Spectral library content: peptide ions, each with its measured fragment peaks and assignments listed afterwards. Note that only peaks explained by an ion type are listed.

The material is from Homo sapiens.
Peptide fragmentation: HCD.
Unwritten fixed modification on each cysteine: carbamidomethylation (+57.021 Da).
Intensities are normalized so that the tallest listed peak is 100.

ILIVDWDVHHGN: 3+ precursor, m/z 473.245
110.071 5 immonium H
159.091 11 immonium W
185.164 44 int. IV-CO
187.107 3 int. VD-CO
199.180 100 a2
213.159 15 int. IV
215.101 4 int. VD
227.175 50 b2
274.118 4 int. DW-CO
275.122 5 int. HH
302.111 3 int. DW
327.139 17 y3
328.185 12 int. IVD
417.138 3 int. DWD
424.176 3 y7-NH3^2+
432.688 6 y7^2+
464.199 18 y4
490.204 21 y8^2+
530.730 4 y9-H2O^2+
531.231 5 y9-NH3^2+
539.736 22 y9^2+
563.267 14 y5
596.275 19 y10^2+
661.270 3 y6-NH3
678.293 17 y6
847.341 4 y7-NH3
864.370 23 y7
979.396 50 y8
1078.471 16 y9
Confidence: high, 99%

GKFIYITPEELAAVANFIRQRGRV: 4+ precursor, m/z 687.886
120.081 13 immonium F
136.076 8 immonium Y
143.118 4 int. AV-CO
157.134 3 int. LA-CO
171.114 6 int. AV
185.129 7 int. LA
186.123 8 b2
199.108 12 int. TP
215.140 4 int. IT
227.103 18 int. PE
233.166 6 int. FI-CO
242.150 3 int. AAV
249.160 9 int. IY-CO
261.160 6 int. FI
277.155 9 int. IY
315.181 4 b3-H2O
328.151 5 int. TPE
333.192 4 b3
356.146 22 int. PEE
378.204 4 int. YIT
418.282 3 a4
424.225 7 int. FIY
442.775 5 y7^2+
446.275 8 b4
457.194 8 int. TPEE
516.311 7 y8^2+
564.820 3 y9-NH3^2+
573.333 30 y9^2+
589.810 4 b10^2+
590.311 4 b10^2+ iso1
600.340 4 y10-NH3^2+
608.851 56 y10^2+
615.361 4 y5
642.690 16 y17^3+
658.384 57 y11^2+
676.372 5 y18^3+
693.903 97 y12^2+
722.425 17 b6
729.421 100 y13^2+
754.432 3 y6-NH3
785.964 26 y14^2+
805.459 4 b7-H2O
823.474 14 b7
850.486 18 y15^2+
915.014 9 y16^2+
963.533 17 y17^2+
1049.567 3 b9
1178.617 12 b10
Confidence: high, 99%

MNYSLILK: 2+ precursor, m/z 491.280
129.103 16 y1-H2O
130.087 9 y1-NH3
136.076 7 immonium Y
147.113 21 y1
229.065 21 b2-NH3
242.187 6 y2-H2O
246.092 64 b2
260.198 24 y2
373.282 11 y3
409.159 7 b3
482.765 19 precursor-NH3^2+
486.365 13 y4
573.399 38 y5
736.465 100 y6
833.483 26 y7-NH3
850.506 90 y7
Confidence: fairly high, 90%

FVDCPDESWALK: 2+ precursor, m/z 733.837
102.055 4 immonium E
120.081 100 immonium F
129.102 23 y1-H2O
130.086 7 y1-NH3
133.043 9 immonium C(cam)
147.113 19 y1
159.092 10 immonium W
213.088 2 int. PD
219.149 89 a2
242.186 3 y2-H2O
247.144 35 b2
248.069 8 int. DC-CO
260.197 8 y2
276.065 12 int. DC
331.233 8 y3
342.129 8 int. PDE
362.172 19 b3
429.164 2 int. PDES
473.238 7 y8^2+
517.310 3 y4
553.252 5 y9^2+
604.348 12 y5
686.277 6 int. PDESWA
848.407 9 y7
945.468 60 y8
1220.524 41 y10
Confidence: high, 99%

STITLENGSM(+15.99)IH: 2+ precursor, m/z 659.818
156.076 33 y1
161.091 20 a2
187.143 49 int. TI-CO
189.086 57 b2
215.137 46 int. TI
269.161 22 y2
284.160 62 b3-H2O
302.171 23 b3
385.207 36 b4-H2O
403.217 47 b4
416.190 9 y3
560.252 28 y5
645.349 14 b6
674.287 49 y6
785.319 11 y7-H2O
803.331 100 y7
852.421 37 y8-CH4SO
916.417 68 y8
953.466 48 y9-CH4SO
1017.466 96 y9
1130.563 17 y10
Confidence: high, 99%